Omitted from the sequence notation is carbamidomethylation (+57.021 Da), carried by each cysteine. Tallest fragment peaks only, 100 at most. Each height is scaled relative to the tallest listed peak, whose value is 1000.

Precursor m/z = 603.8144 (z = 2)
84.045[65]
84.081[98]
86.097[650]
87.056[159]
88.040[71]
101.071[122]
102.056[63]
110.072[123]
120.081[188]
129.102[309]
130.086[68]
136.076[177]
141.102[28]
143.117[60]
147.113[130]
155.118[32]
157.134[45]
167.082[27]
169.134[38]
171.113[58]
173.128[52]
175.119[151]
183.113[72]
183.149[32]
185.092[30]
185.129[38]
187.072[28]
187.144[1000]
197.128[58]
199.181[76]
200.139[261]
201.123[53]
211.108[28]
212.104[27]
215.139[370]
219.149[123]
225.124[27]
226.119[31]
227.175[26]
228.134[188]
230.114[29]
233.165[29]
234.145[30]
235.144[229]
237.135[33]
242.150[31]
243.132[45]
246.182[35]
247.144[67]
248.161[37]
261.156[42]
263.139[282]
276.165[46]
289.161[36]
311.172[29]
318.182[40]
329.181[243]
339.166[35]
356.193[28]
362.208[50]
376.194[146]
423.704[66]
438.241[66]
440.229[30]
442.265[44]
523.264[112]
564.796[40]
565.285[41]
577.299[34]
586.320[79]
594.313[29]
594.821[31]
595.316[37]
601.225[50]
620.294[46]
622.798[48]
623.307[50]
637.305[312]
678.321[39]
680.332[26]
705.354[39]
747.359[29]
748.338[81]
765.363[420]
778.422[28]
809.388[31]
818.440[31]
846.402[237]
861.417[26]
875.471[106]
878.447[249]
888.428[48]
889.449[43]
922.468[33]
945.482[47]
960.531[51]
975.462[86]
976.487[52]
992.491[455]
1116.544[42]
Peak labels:
y1: 175.119
y2: 289.161
y3: 376.194
y4: 523.264
y5: 637.305
y6: 765.363
y7: 878.447
y8: 992.491
b2: 215.139
b3: 329.181
b4: 442.265
y6-H2O: 747.359
y6-NH3: 748.338
y7-NH3: 861.417
y8-NH3: 975.462
b2-H2O: 197.128
b3-H2O: 311.172
a2: 187.144
internal-LN-CO: 200.139
internal-LN: 228.134
internal-LQ: 242.150
internal-NLQ: 356.193
Q-NH3 immonium: 84.045
L/I immonium: 86.097
N immonium: 87.056
Q immonium: 101.071
F immonium: 120.081
Peptide call: TLNLQNFSNR
Estimated probability: 99%
Other possibilities: n/a
PTMs: none
Mass error: -0.9 ppm
Share of listed intensity explained: 55%
Cleavages seen: 8 of 9
Observed mass: 1205.614 Da

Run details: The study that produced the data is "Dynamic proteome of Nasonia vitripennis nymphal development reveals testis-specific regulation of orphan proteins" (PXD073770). The biological material was derived from Nasonia vitripennis. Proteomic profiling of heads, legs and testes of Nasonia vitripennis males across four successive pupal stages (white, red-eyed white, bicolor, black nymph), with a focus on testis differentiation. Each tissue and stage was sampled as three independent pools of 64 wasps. Enzyme: trypsin. Instrument = Q Exactive HF.